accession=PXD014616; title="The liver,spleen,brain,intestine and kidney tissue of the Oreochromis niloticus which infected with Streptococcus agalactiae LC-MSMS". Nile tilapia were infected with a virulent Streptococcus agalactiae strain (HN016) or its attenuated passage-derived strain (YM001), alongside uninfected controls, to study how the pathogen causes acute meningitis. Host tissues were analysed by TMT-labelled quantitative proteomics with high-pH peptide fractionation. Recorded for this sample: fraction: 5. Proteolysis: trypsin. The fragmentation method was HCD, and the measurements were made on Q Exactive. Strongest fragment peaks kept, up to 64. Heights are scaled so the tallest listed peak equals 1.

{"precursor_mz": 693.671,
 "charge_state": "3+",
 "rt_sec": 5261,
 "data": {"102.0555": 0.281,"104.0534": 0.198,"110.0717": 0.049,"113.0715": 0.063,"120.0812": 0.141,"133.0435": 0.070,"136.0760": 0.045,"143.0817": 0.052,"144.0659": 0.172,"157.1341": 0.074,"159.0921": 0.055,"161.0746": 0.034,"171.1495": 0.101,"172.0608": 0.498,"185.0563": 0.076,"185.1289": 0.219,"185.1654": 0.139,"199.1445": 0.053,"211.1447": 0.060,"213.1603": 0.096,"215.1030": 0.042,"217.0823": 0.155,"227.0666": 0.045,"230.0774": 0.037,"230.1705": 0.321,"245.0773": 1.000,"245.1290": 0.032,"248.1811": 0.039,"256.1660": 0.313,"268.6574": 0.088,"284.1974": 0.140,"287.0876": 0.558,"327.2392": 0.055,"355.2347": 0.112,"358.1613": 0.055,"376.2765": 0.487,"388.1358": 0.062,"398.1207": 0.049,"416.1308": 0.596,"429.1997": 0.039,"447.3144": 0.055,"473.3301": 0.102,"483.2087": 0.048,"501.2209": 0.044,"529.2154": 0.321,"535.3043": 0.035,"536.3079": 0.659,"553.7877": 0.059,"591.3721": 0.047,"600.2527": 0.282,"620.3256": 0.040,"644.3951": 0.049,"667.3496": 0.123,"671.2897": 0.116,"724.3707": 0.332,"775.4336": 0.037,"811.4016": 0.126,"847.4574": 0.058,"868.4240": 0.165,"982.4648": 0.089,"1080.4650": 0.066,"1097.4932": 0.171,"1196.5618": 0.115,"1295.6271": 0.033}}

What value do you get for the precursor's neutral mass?
In daltons, 2077.991, from (m/z − 1.00728) × 3.

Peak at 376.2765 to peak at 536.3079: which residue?
The residue mass of cysteine (C) with carbamidomethylation is 160.0306, which matches the gap of 160.0314.

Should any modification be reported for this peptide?
Yes, it carries acetylation on the N-terminus, carbamidomethylation on C16 and a TMT 6/10/11-plex tag on K17.

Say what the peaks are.
376.2765 y1 | 536.3079 y2 | 268.6574 y2++ | 667.3496 y3 | 724.3707 y4 | 811.4016 y5 | 868.4240 y6 | 982.4648 y7 | 1097.4932 y8 | 1196.5618 y9 | 1295.6271 y10 | 172.0608 b1 | 287.0876 b2 | 416.1308 b3 | 529.2154 b4 | 600.2527 b5 | 671.2897 b6 | 1080.4650 y8-NH3 | 398.1207 b3-H2O | 144.0659 a1 | 388.1358 a3 | 501.2209 a4 | 143.0817 int AA | 157.1341 int IA-CO | 171.1495 int VV-CO | 185.1289 int IA | 185.1654 int LV-CO | 199.1445 int VV | 213.1603 int LV | 215.1030 int VD | 217.0823 int DE-CO | 227.0666 int DE-H2O | 230.0774 int DN | 245.0773 int DE | 256.1660 int IAA | 284.1974 int ALV | 355.2347 int AALV | 358.1613 int DEI | 429.1997 int DEIA | 102.0555 immonium E | 104.0534 immonium M | 133.0435 immonium C(cam) | 230.1705 cleaved tag

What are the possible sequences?
* (ac)-EDEIAALVVDNGSGMC(cam)K(tmt) (99%)

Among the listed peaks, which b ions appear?
b1, b2, b3, b4, b5 and b6.

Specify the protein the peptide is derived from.
Actin, cytoplasmic 1 (LOC100694183, A0A669E6K1), residues 2 to 18; it is shared, with other genes numbering 3.